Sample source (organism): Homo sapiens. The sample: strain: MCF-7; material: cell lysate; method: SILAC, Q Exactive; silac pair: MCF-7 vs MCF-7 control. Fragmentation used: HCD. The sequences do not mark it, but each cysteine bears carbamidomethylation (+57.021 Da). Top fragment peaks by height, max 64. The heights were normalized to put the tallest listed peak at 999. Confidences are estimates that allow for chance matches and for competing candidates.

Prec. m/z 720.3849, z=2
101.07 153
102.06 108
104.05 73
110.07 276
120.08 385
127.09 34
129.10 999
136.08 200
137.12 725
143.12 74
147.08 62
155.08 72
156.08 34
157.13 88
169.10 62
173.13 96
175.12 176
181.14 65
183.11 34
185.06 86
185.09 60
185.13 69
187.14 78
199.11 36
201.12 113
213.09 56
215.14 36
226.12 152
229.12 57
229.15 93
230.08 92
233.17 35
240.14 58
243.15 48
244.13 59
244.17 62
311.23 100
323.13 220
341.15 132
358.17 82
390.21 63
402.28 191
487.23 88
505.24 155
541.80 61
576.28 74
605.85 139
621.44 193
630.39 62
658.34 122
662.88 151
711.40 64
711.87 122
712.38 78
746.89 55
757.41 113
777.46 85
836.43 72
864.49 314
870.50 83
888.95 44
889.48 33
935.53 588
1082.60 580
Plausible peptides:
1) N(+0.98)NKFASFIDKVR 0.85
2) NN(+0.98)KFASFIDKVR 0.10
Localization is not certain.
Precursor error: -1.1 ppm
Annotation (first sequence): F immonium 120.08, y1 175.12, b2 230.08, b3-NH3 341.15, b3 358.17, int. NKF 390.21, y3 402.28, b4-H2O 487.23, b4 505.24, y9++ 541.80, b5 576.28, y10++ 605.85, y5 630.39, y11++ 662.88, parent-NH3++ 711.87, y6 777.46, y7 864.49, y8 935.53, y9 1082.60